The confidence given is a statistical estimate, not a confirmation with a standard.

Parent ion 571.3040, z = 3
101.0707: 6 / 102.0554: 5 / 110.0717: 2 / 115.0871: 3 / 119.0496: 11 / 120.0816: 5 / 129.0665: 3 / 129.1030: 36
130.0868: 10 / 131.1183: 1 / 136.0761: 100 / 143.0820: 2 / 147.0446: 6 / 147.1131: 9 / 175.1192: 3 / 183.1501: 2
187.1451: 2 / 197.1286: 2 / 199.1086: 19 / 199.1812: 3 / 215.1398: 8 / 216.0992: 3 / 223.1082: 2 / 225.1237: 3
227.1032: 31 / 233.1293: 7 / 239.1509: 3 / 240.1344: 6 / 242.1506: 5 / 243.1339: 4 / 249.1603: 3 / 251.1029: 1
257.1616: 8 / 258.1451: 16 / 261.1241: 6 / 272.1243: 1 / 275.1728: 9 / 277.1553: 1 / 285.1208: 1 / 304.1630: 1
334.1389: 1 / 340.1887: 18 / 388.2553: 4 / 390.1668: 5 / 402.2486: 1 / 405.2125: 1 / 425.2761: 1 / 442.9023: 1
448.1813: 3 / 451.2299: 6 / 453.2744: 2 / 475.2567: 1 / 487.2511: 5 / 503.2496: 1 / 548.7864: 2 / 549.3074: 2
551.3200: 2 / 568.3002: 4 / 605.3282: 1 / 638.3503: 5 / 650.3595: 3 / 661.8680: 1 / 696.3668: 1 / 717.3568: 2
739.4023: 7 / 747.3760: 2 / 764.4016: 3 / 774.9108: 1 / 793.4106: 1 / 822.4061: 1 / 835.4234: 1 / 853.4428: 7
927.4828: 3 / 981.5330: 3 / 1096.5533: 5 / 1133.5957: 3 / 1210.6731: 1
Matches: {"YPELIDKNTSYIQK": "99%"}
Elemental formula: C78H122N18O25
Calculated mass: 1710.8829 Da
Intensity explained: 80%
Precursor neutral mass: 1710.890 Da
Residues whose order the peaks leave open: none
Interpreted peaks: imm Y (136.0761); y1-H2O (129.1030); internal PE (227.1032); internal PE-CO (199.1086); internal PEL (340.1887); y2-NH3 (258.1451); y1-NH3 (130.0868); y1 (147.1131); y2 (275.1728); y2-H2O (257.1616); internal EL-CO (215.1398); y7 (853.4428); y6 (739.4023); a2 (233.1293); imm Q (101.0707); b2 (261.1241); y5 (638.3503); internal IQ (242.1506); imm E (102.0554); b8++ (487.2511); y9 (1096.5533); b3 (390.1668); y3 (388.2553); internal EL (243.1339); internal PELID (568.3002); internal NT (216.0992); internal YI-CO (249.1603); y8 (981.5330); internal EL-H2O (225.1237); internal PELI (453.2744); y4 (551.3200); internal SY-CO (223.1082); y9++ (548.7864); y11++ (661.8680); internal SY (251.1029); y10++ (605.3282); y7-H2O (835.4234); y13++ (774.9108); a4 (475.2567); internal YI (277.1553); b4 (503.2496); internal YIQ (405.2125)

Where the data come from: Sample details: material: cell pellet. Protease used: trypsin. Acquisition instrument: Q Exactive.